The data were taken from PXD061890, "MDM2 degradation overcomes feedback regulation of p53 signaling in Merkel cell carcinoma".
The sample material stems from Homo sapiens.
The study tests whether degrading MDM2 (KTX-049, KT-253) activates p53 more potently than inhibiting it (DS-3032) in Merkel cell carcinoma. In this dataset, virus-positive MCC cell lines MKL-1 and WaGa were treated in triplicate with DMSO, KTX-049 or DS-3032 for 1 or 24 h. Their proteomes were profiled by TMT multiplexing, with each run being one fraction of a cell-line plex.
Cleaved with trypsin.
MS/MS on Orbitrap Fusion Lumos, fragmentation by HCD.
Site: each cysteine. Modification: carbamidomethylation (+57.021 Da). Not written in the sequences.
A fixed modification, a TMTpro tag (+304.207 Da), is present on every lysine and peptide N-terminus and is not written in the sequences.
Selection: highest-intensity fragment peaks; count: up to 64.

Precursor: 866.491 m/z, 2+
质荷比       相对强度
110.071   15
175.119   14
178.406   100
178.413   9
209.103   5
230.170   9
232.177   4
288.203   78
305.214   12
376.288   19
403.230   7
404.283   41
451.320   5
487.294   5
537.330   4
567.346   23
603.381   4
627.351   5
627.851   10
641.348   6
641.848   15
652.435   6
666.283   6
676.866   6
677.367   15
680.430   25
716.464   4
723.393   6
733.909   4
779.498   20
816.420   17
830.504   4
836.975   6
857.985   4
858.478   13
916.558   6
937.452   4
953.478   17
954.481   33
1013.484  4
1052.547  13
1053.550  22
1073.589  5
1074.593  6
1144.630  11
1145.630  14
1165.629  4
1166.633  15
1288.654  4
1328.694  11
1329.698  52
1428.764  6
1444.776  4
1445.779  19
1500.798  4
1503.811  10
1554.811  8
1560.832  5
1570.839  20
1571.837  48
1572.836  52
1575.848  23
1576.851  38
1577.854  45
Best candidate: VYIVHGVQEDLR (confidence 99%)
Modified residues: only the fixed ones
Calculated monoisotopic mass: 1730.9640 Da
Bond coverage: 9 of 11
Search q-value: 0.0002
Neutral mass: 1730.967 Da
Residues whose order the peaks leave open: V7-E9
Annotation:
110.071  H immonium
175.119  y1
288.203  y2
305.214  tag ion
376.288  a1
403.230  y3
404.283  b1
487.294  b6(2+)
567.346  b2
652.435  a3
680.430  b3
779.498  b4
816.420  y7
916.558  b5
953.478  y8
1052.547  y9
1165.629  y10
1328.694  y11
1444.776  b10